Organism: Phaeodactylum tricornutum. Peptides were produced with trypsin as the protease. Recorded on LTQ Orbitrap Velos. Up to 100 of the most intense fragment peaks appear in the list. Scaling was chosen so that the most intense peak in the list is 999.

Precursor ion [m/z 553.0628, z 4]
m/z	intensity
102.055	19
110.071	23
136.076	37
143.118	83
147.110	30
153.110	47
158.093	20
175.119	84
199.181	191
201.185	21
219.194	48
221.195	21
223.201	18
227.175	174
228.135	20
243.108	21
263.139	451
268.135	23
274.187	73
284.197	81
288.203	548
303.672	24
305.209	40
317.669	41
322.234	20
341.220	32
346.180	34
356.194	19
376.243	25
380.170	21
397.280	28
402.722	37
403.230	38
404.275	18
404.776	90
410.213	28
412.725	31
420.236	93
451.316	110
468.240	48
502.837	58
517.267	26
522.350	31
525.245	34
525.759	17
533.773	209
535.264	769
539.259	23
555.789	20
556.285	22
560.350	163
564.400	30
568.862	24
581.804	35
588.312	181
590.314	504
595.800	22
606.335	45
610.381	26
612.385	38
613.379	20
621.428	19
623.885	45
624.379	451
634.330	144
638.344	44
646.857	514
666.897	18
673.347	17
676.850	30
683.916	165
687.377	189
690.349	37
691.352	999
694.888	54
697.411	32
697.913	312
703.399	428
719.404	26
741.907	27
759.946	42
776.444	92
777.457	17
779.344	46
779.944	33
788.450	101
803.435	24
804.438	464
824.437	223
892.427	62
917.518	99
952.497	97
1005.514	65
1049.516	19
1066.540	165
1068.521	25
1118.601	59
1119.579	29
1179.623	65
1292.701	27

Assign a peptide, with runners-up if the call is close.
1) [+304.2054]-DDVGIILINQHVANDIR	almost certain

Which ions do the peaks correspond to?
110.071: immonium H, 158.093: y1-NH3, 175.119: y1, 199.181: int II-CO, 227.175: int II, 228.135: int IN, 243.108: int NQ, 284.197: int GII, 288.203: y2, 341.220: int LIN, 356.194: int INQ, 380.170: int NQH, 397.280: int GIIL, 403.230: y3, 412.725: y7++, 420.236: b1, 468.240: y8-NH3++, 517.267: y4, 533.773: y9++, 535.264: b2, 581.804: y10-NH3++, 588.312: y5, 590.314: y10++, 606.335: a3, 634.330: b3, 638.344: y11-NH3++, 646.857: y11++, 673.347: b4-H2O, 687.377: y6, 691.352: b4, 694.888: y12-NH3++, 703.399: y12++, 759.946: y13++, 776.444: a5, 779.944: y14-NH3++, 788.450: y14++, 804.438: b5, 824.437: y7, 917.518: b6, 952.497: y8, 1049.516: y9-NH3, 1066.540: y9, 1179.623: y10, 1292.701: y11

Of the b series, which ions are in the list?
b1, b2, b3, b4, b5 and b6.